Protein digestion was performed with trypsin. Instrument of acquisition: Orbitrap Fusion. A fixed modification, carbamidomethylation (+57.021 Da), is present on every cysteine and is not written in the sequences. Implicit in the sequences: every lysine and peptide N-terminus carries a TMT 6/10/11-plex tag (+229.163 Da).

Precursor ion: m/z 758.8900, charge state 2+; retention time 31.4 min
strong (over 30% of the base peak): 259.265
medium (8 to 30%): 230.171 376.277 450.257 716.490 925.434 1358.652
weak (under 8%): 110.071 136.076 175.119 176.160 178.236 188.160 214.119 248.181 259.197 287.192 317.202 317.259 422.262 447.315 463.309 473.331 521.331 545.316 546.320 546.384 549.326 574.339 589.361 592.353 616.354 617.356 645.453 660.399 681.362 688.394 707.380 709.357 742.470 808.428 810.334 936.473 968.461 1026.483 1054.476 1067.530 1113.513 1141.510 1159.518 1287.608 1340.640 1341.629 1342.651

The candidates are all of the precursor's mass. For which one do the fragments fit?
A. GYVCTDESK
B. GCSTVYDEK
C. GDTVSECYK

GYVCTDESK, option A.

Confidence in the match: almost certain
What each peak is:
| m/z | ion |
|---|---|
| 136.076 | imm Y |
| 230.171 | tag ion |
| 259.197 | a(1) |
| 287.192 | b(1) |
| 376.277 | y(1) |
| 422.262 | a(2) |
| 450.257 | b(2) |
| 463.309 | y(2) |
| 521.331 | a(3) |
| 549.326 | b(3) |
| 574.339 | y(3)-H2O |
| 592.353 | y(3) |
| 681.362 | a(4) |
| 707.380 | y(4) |
| 709.357 | b(4) |
| 808.428 | y(5) |
| 925.434 | b(6) |
| 968.461 | y(6) |
| 1026.483 | a(7) |
| 1054.476 | b(7) |
| 1067.530 | y(7) |
| 1113.513 | a(8) |
| 1141.510 | b(8) |